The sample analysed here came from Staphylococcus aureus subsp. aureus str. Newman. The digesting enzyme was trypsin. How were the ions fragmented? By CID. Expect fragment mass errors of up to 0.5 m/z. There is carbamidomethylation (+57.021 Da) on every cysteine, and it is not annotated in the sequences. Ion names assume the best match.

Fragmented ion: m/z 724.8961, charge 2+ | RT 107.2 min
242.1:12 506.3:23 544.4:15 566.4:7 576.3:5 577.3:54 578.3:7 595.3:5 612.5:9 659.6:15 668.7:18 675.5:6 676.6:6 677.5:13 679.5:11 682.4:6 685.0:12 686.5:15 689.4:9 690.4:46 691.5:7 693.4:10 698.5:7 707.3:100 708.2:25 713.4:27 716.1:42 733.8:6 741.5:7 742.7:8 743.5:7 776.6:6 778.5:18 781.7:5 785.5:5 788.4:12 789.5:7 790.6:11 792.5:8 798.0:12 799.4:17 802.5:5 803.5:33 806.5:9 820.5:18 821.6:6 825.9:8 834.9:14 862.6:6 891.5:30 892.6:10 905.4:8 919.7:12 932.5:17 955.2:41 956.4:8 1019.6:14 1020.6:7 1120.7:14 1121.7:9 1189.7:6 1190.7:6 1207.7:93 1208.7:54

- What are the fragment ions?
  544.4 (y4); 707.3 (y5 +Y); 820.5 (y6 +L); 891.5 (y7 +A); 1019.6 (y8 +Q); 1120.7 (y9 +T); 1207.7 (y10 +S); 668.7 (y11++ +Q); 242.1 (b2 +IQ); 905.4 (b8); 689.4 (y5-H2O); 690.4 (y5-NH3); 802.5 (y6-H2O); 1189.7 (y10-H2O); 1190.7 (y10-NH3); 716.1 (parent-H2O++); 691.5 (y5-NH3 isotope); 708.2 (y5 isotope); 821.6 (y6 isotope); 892.6 (y7 isotope); 1020.6 (y8 isotope); 1121.7 (y9 isotope); 1208.7 (y10 isotope)

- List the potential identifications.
  IQSTQALYELFK(+8.01) (0.99)

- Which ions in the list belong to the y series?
  y4, y5, y6, y7, y8, y9, y10 and y11.